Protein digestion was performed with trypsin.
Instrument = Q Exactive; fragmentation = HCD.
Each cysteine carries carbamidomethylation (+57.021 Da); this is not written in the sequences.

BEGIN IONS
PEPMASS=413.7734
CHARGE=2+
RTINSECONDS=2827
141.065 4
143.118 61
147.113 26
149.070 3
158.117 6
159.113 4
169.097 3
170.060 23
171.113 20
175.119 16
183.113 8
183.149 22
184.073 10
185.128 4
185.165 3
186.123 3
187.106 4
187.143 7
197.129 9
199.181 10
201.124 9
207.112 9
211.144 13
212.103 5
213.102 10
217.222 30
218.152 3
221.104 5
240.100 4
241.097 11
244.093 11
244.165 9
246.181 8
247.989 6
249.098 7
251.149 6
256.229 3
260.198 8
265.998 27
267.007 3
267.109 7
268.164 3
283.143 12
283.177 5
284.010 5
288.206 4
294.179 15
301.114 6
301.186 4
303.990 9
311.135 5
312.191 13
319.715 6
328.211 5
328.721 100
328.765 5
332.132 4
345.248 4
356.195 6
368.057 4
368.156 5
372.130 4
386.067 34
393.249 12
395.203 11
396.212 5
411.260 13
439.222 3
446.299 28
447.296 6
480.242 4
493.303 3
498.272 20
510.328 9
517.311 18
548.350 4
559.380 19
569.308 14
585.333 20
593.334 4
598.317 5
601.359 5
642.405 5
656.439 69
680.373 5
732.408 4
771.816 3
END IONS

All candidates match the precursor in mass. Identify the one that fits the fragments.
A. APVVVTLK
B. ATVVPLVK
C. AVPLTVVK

C

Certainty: 0.99
Marked peaks:
143.118	a2
147.113	y1
171.113	b2
246.181	y2
268.164	b3
294.179	internal-PLT-H2O
312.191	internal-PLT
319.715	y6-H2O^2
328.721	y6^2
345.248	y3
411.260	internal-VPLT
446.299	y4
510.328	internal-PLTVV
559.380	y5
656.439	y6